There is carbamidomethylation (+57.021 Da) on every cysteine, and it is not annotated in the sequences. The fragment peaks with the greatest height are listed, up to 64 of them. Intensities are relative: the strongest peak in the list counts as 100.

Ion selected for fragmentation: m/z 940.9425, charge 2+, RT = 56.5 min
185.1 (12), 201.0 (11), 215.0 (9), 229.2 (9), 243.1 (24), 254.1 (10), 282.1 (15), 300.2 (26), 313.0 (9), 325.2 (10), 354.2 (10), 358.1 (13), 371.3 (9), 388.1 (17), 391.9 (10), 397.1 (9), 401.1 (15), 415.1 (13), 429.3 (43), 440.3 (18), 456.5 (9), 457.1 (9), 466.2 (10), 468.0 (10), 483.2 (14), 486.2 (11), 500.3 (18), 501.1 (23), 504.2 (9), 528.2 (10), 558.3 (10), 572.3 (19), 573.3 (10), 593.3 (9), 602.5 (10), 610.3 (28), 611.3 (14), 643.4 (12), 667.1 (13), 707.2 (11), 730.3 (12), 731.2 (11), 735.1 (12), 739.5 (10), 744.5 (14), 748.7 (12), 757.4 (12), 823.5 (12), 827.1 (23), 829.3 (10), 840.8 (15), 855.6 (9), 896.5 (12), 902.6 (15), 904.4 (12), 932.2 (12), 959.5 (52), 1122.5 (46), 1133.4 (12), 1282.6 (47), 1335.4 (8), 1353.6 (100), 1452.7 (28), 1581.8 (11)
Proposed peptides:
1. ADIEVACYGYEGIDAVK(+8) | 99%
Molecular formula: C76[13C]6H125N17[15N]2O29S
Theoretical neutral mass: 1879.8753 Da
Explained intensity: 51%
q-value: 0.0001
Taxon: Homo sapiens
Precursor neutral mass: 1879.870 Da
Assigned peaks:
185.1 12 ?
201.0 11 ?
215.0 9 ?
229.2 9 ?
243.1 24 ?
254.1 10 y2
282.1 15 b3-18
300.2 26 b3
313.0 9 ?
325.2 10 y3
354.2 10 ?
358.1 13 ?
371.3 9 ?
388.1 17 ?
391.9 10 ?
397.1 9 ?
401.1 15 a4
415.1 13 ?
429.3 43 b4
440.3 18 y4
456.5 9 ?
457.1 9 ?
466.2 10 ?
468.0 10 ?
483.2 14 ?
486.2 11 ?
500.3 18 a5
501.1 23 ?
504.2 9 ?
528.2 10 b5
558.3 10 ?
572.3 19 ?
573.3 10 ?
593.3 9 ?
602.5 10 ?
610.3 28 y6
611.3 14 y6 isotope
643.4 12 ?
667.1 13 ?
707.2 11 ?
730.3 12 ?
731.2 11 ?
735.1 12 ?
739.5 10 y7
744.5 14 ?
748.7 12 ?
757.4 12 ?
823.5 12 ?
827.1 23 ?
829.3 10 ?
840.8 15 ?
855.6 9 ?
896.5 12 ?
902.6 15 y8
904.4 12 b8-18
932.2 12 precursor-18^2
959.5 52 y9
1122.5 46 y10
1133.4 12 ?
1282.6 47 y11
1335.4 8 ?
1353.6 100 y12
1452.7 28 y13
1581.8 11 y14

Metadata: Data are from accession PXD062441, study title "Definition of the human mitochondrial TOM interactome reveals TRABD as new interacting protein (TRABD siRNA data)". Species sampled: Homo sapiens. Conditions of this sample: strain: HEK293 Flp-In T-REx; material: whole cell lysate; medium: SILAC DMEM high glucose with 10% dialyzed FBS; time: 72 h after siRNA transfection; silac mix: TRABD siRNA versus non-targeting siRNA. Digestion was done with trypsin. The mass spectrometer used was Orbitrap Ascend, with HCD as the fragmentation method. Fragment m/z values are accurate only to about 0.5.